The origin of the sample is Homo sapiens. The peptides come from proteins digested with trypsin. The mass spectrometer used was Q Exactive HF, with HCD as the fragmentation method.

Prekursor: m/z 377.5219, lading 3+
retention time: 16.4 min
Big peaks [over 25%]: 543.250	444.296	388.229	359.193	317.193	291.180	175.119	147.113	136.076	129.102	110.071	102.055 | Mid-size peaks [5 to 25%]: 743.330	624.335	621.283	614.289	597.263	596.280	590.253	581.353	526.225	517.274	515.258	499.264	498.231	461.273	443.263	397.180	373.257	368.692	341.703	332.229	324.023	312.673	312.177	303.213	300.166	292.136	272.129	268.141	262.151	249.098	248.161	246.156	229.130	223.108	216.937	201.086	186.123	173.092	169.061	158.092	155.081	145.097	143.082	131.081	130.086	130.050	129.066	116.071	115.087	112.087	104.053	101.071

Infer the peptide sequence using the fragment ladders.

Precursor at m/z 377.5219 and 3+, hence neutral mass 1129.544 Da.

y series, read from the C-terminus, beginning at water plus a proton (19.018):
y1 175.119: +156.101 = R
y2 246.156: +71.037 = A
y3 317.193: +71.037 = A
y4 388.229: +71.036 = A
y5 517.274: +129.045 = E
From the last y ion to the whole peptide (MH+): 613.28 = a gap that this step does not resolve

The b ions, taken from the N-terminus, build up from a proton (1.007):
b(n) 543.250: +542.243 = a gap that this step does not resolve
b(n) 614.289: +71.039 = A
b(n) 743.330: +129.041 = E

From these steps alone: {542.243}AEAAAR.

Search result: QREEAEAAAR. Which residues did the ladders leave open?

Gap 542.243 -> QREE (542.245)
Whole peptide: calculated 1129.548 Da, measured 1129.544.

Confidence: secure, 99%
Annotation: y1 = 175.119, y2 = 246.156, y3 = 317.193, y4 = 388.229, y5 = 517.274, b4 = 543.250, b4++ = 272.129, b5 = 614.289, b6 = 743.330, y1-NH3 = 158.092, y2-NH3 = 229.130, y3-NH3 = 300.166, y5-H2O = 499.264, b2-NH3 = 268.141, b3-NH3 = 397.180, b4-NH3 = 526.225, b5-H2O = 596.280, b5-NH3 = 597.263, a1 = 101.071, a4 = 515.258, imm E = 102.055, imm R-NH3 = 112.087